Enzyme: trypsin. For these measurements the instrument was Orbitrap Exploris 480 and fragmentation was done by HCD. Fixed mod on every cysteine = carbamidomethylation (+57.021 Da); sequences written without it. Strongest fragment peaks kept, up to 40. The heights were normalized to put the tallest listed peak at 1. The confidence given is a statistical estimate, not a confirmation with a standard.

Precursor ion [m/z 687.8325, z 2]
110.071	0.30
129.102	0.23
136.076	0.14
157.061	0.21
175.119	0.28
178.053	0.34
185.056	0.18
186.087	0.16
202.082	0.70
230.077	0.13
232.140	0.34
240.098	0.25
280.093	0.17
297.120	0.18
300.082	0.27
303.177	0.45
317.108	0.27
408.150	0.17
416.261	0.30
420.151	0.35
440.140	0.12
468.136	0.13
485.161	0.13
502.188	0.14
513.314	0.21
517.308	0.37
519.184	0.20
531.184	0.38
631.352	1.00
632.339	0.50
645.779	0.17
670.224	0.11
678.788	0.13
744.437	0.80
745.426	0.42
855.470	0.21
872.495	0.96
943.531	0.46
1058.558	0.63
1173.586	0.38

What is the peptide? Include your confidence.
SNDN(+0.98)AQINTLAGR, confident, 99%

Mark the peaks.
m/z 175.119: y1
m/z 185.056: b2-NH3
m/z 202.082: b2
m/z 230.077: internal ND
m/z 232.140: y2
m/z 300.082: b3-NH3
m/z 303.177: y3
m/z 317.108: b3
m/z 416.261: y4
m/z 485.161: b5-H2O
m/z 517.308: y5
m/z 631.352: y6
m/z 744.437: y7
m/z 855.470: y8-NH3
m/z 872.495: y8
m/z 943.531: y9
m/z 1058.558: y10
m/z 1173.586: y11

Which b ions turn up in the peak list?
b2 and b3.

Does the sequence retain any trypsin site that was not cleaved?
No.

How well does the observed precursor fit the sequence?
With a calculated m/z of 687.8340, the error comes to -2.2 ppm.